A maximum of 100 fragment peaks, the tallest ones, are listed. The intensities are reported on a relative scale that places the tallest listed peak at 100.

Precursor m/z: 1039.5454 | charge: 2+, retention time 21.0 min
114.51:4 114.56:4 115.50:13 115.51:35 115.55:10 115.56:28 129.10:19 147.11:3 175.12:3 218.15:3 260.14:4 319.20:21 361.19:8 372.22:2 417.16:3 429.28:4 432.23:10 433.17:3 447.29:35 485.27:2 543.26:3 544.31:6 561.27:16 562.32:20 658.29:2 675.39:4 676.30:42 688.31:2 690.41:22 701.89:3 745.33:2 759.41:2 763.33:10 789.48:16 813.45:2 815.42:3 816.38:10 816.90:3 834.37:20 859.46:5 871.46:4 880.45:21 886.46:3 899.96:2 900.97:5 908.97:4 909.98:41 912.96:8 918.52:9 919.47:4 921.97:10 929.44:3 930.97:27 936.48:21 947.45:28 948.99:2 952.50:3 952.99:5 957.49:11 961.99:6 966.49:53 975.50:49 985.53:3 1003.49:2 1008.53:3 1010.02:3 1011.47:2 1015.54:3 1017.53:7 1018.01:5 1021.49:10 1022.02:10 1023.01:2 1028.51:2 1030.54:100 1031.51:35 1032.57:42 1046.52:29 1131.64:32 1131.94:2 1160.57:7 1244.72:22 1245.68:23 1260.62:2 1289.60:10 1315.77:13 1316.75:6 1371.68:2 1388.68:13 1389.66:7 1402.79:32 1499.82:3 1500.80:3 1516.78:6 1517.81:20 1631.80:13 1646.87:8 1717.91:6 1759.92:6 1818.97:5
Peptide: KMTAEDSALVNEVKDKTAK (99%)
Modifications: none
Elemental formula: C87H152N24O32S
Calculated monoisotopic mass: 2077.0725 Da
Precursor error: +1.8 ppm
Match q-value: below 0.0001
From protein: Tetratricopeptide TPR_2 repeat protein (Amuc_0544, B2UP12)
Residues: 1031-1049
Measured neutral mass: 2077.076 Da
Order not fixed by the main ion series: none
Peak annotations: {"y1": 147.11, "y2": 218.15, "y3": 319.20, "y4": 447.29, "y5": 562.32, "y6": 690.41, "y7": 789.48, "y8": 918.52, "y9": 1032.57, "y10": 1131.64, "y11": 1244.72, "y12": 1315.77, "y13": 1402.79, "y13^2+": 701.89, "y14": 1517.81, "y14^2+": 759.41, "y15": 1646.87, "y16": 1717.91, "y16^2+": 859.46, "y17^2+": 909.98, "y18^2+": 975.50, "b2": 260.14, "b3": 361.19, "b4": 432.23, "b5": 561.27, "b6": 676.30, "b7": 763.33, "b8": 834.37, "b9": 947.45, "b10": 1046.52, "b11": 1160.57, "b12": 1289.60, "b13": 1388.68, "b14": 1516.78, "b15": 1631.80, "b16^2+": 880.45, "b17^2+": 930.97, "b18^2+": 966.49, "y1-18": 129.10, "y4-18": 429.28, "y5-18": 544.31, "y9-17": 1015.54, "y14-18": 1499.82, "y14-17": 1500.80, "y15-17^2+": 815.42, "y17-18^2+": 900.97, "b5-18": 543.26, "b6-18": 658.29, "b9-18": 929.44, "b10-18": 1028.51, "b17-18^2+": 921.97, "b18-18^2+": 957.49, "precursor-18^2+": 1030.54, "internal-KDK": 372.22, "internal-TAED": 417.16, "internal-MTAE": 433.17}

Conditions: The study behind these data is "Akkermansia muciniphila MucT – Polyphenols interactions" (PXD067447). organism=Akkermansia muciniphila ATCC BAA-835. Recorded for this sample: strain: MucT (ATCC BAA-835); material: cells; medium: basal medium; treatment: vehicle control; time: 12 h. Peptides were generated by digestion with trypsin. Run on Orbitrap Exploris 480, fragmented with HCD.